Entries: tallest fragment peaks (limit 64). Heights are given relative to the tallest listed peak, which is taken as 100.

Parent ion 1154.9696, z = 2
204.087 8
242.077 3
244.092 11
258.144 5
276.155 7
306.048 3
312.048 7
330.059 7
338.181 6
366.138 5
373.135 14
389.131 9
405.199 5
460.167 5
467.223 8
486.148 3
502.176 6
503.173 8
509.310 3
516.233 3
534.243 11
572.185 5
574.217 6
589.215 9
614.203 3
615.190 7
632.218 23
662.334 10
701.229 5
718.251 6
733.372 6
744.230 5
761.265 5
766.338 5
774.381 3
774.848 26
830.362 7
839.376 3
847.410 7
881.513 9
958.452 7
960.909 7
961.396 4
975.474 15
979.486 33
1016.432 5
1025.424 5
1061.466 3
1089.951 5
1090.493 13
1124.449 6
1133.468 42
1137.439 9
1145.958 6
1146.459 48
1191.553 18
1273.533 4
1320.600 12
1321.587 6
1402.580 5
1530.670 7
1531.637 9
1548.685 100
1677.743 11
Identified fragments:
* 276.155 = y2 +EK
* 405.199 = y3 +E
* 534.243 = y4 +E
* 662.334 = y5 +K
* 733.372 = y6 +A
* 847.410 = y7 +N
* 975.474 = y8 +Q
* 1090.493 = y9 +D
* 1191.553 = y10 +T
* 1320.600 = y11 +E
* 1548.685 = y13 +PM
* 774.848 = y13++
* 1677.743 = y14 +E
* 839.376 = y14++
* 960.909 = y16++ +NE
* 1025.424 = y17++ +E
* 1089.951 = y18++ +E
* 389.131 = b3 +[Carbamyl]-SEE
* 503.173 = b4 +N
* 632.218 = b5 +E
* 761.265 = b6 +E
* 258.144 = y2-H2O
* 516.233 = y4-H2O
* 958.452 = y8-NH3
* 1530.670 = y13-H2O
* 1531.637 = y13-NH3
* 766.338 = y13-NH3++
* 830.362 = y14-H2O++
* 1016.432 = y17-H2O++
* 242.077 = b2-H2O
* 486.148 = b4-NH3
* 614.203 = b5-H2O
* 615.190 = b5-NH3
* 744.230 = b6-NH3
* 1145.958 = p-H2O++
* 1146.459 = p-NH3++
* 244.092 = int. EN
* 373.135 = int. EEN
* 502.176 = int. EENE
* 574.217 = int. PMETD
Candidate: [Carbamyl]-SEENEEPMETDQNAKEEEK
Est. probability: 99%
Chemical formula: C90H141N25O44S | Protein match: Heat shock 70 kDa protein 4 (HSPA4, P34932) | Order not shown by the fragments: P7-M8, E18-K19

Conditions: Species of origin: Homo sapiens. The protein sample was treated with trypsin for digestion. The experiment used HCD for fragmentation.